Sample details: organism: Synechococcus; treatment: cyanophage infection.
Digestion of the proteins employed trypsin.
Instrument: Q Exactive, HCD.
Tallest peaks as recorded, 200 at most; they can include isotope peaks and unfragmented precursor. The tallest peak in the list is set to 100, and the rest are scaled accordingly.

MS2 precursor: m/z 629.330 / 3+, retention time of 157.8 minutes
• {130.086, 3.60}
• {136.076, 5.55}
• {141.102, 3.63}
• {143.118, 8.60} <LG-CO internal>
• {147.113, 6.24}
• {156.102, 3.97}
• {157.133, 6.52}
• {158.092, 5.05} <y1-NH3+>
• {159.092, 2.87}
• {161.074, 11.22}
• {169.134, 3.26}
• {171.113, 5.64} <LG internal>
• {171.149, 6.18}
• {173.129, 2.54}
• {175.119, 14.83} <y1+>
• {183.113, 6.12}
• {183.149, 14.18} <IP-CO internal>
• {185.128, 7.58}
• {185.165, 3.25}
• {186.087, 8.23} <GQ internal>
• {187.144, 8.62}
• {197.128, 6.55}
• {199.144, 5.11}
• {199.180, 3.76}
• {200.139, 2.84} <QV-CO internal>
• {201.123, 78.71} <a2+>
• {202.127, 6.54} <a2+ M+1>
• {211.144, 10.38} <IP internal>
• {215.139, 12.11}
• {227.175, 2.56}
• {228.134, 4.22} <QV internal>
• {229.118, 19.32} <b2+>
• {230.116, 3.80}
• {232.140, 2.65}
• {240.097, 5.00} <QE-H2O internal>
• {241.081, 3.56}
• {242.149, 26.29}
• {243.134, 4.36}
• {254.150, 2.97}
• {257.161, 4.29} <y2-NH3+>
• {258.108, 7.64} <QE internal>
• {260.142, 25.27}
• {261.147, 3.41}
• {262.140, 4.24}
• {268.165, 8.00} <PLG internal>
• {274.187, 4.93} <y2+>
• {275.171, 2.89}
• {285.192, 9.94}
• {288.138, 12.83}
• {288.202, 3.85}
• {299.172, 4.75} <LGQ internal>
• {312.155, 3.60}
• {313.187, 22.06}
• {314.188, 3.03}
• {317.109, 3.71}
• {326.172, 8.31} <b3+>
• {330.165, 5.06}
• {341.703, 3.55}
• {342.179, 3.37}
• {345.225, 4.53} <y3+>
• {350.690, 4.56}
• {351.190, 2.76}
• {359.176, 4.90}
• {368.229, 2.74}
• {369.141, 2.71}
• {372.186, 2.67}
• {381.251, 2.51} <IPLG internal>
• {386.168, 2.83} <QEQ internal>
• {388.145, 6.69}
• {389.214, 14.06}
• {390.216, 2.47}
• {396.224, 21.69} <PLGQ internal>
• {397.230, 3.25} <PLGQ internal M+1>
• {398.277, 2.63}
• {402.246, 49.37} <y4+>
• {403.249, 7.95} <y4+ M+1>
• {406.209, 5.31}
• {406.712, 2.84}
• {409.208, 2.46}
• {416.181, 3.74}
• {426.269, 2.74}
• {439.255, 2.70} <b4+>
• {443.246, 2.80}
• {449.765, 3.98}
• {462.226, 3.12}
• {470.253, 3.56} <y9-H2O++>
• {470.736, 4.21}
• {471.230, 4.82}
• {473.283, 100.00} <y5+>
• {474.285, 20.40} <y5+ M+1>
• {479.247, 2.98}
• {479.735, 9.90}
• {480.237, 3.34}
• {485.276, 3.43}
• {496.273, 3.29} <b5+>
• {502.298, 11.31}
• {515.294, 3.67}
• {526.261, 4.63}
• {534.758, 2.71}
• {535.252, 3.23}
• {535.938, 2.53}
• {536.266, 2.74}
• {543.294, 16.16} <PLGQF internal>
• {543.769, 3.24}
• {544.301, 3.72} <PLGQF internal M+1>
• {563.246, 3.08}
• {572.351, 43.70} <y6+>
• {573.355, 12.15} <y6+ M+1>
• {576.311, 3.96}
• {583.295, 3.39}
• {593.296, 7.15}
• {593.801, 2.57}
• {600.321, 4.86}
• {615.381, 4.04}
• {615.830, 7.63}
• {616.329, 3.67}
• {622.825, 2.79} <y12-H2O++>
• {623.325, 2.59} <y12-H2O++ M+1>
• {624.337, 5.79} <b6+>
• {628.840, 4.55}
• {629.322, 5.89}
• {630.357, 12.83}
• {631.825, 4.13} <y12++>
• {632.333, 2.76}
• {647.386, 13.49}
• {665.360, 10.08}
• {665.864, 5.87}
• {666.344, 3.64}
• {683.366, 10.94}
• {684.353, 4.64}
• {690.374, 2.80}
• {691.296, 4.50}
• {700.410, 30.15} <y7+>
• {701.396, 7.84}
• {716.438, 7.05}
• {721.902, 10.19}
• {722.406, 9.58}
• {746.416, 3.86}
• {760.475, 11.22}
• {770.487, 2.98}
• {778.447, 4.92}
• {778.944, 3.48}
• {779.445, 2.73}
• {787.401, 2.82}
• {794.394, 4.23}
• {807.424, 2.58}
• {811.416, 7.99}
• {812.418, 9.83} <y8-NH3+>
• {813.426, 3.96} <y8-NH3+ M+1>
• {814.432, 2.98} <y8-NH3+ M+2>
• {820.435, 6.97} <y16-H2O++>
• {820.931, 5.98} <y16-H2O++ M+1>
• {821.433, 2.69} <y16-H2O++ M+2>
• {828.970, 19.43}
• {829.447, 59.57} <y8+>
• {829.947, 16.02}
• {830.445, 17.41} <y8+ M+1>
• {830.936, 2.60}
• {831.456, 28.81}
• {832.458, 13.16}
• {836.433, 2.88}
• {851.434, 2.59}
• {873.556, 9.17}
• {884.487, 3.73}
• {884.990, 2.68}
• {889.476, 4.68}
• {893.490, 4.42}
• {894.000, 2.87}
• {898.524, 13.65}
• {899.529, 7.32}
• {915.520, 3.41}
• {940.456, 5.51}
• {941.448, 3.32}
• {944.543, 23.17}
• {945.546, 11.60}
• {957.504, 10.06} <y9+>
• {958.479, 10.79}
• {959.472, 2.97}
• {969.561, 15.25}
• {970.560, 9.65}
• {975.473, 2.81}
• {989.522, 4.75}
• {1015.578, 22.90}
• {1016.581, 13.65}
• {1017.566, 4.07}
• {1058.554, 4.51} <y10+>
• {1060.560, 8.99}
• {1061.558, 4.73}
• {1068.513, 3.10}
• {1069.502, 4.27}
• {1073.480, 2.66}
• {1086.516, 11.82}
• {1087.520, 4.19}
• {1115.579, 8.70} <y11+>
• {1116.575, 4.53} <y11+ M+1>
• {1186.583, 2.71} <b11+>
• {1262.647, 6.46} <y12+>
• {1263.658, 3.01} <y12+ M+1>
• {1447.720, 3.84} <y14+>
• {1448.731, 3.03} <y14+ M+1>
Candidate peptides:
- DIPLGQFGTQEQVAGAVR (near certain, 99%)
Mods: none; Theoretical neutral mass: 1884.9694 Da; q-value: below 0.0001